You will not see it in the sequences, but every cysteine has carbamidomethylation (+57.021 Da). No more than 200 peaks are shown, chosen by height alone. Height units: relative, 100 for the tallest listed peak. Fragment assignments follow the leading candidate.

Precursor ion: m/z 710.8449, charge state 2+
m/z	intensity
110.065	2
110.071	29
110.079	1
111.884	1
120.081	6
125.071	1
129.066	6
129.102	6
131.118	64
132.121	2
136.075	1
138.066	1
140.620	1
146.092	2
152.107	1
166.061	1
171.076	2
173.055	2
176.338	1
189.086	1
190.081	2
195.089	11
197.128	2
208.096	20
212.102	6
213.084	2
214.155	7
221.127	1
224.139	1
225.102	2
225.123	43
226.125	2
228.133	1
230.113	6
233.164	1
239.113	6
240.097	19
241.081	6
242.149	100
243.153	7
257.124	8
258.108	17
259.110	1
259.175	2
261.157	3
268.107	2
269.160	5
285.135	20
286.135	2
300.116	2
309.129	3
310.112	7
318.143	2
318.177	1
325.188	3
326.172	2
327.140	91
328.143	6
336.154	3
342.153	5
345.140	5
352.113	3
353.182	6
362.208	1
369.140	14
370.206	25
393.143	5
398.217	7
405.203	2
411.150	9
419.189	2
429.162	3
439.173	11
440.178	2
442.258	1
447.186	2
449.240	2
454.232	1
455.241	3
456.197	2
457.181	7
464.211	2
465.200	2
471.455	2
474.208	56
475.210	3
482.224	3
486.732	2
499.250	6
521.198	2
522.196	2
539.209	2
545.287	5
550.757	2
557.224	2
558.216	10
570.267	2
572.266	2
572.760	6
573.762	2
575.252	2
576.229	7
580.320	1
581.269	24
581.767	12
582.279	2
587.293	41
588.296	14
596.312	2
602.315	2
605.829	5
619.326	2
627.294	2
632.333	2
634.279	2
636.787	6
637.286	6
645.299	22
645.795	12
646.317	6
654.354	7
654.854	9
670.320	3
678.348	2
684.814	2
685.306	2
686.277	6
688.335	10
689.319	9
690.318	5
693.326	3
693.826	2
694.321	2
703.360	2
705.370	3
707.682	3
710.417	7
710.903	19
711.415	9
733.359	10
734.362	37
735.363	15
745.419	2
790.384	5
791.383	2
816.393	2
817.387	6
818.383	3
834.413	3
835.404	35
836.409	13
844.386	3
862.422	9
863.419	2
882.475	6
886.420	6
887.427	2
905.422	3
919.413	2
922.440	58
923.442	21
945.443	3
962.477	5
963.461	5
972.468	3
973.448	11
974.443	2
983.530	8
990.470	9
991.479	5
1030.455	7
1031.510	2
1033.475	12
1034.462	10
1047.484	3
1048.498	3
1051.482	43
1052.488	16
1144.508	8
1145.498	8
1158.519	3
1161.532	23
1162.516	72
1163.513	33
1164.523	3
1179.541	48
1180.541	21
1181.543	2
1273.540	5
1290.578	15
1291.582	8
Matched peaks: y2 +GN at 190.081, y3 +H at 327.140, y4 +F at 474.208, y5 +L at 587.293, y6 +F at 734.362, y7 +T at 835.404, y8 +S at 922.440, y9 +E at 1051.482, y10 +Q at 1179.541, b2 +LQ at 242.149, b3 +Q at 370.206, b4 +E at 499.250, y2-NH3 at 173.055, y3-H2O at 309.129, y3-NH3 at 310.112, y4-H2O at 456.197, y4-NH3 at 457.181, y5-NH3 at 570.267, y8-NH3 at 905.422, y9-H2O at 1033.475, y9-NH3 at 1034.462, y10-H2O at 1161.532, y10-NH3 at 1162.516, y10-H2O 2+ at 581.269, y11-NH3 at 1290.578, y11-H2O 2+ at 645.299, b2-H2O at 224.139, b2-NH3 at 225.123, b3-NH3 at 353.182, b4-NH3 at 482.224, b7-H2O at 816.393, a2 at 214.155, int ST-H2O at 171.076, int ST at 189.086, int HG at 195.089, int QE-CO at 230.113, int FL-CO at 233.164, int QE-H2O at 240.097, int QQ at 257.124, int QE at 258.108, int FL at 261.157, int FH at 285.135, int STF-H2O at 318.143, int STF at 336.154, int FHG at 342.153, int QES at 345.140, int TFL at 362.208, int LFH at 398.217, int STFL at 449.240, int LFHG at 455.241, int ESTF at 465.200, int FLFH at 545.287, immonium H at 110.071, immonium F at 120.081, b2-NH3 M+1 at 226.125, b2 M+1 at 243.153, int QE M+1 at 259.110, int FH M+1 at 286.135, y3 M+1 at 328.143, y4 M+1 at 475.210, y10-H2O 2+ M+1 at 581.767, y5 M+1 at 588.296, y11-H2O 2+ M+1 at 645.795, y6 M+1 at 735.363, y7 M+1 at 836.409, y8 M+1 at 923.442, y9 M+1 at 1052.488, y10-NH3 M+1 at 1163.513, y10-NH3 M+2 at 1164.523, y10 M+1 at 1180.541, y10 M+2 at 1181.543, y11-NH3 M+1 at 1291.582
Top candidate: LQQESTFLFHGN 99%
Mods: none; Formula: C64H93N17O20; Calculated mass: 1419.6783 Da; Mass error: -2.1 ppm; From protein: Nuclear pore complex protein Nup50 (NUP50, Q9UKX7); Protein's organism: Homo sapiens; Observed mass: 1419.675 Da; Order not fixed by the main ion series: L1-Q2, G11-N12

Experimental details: Source organism: Homo sapiens. MS2 fragmentation method: HCD.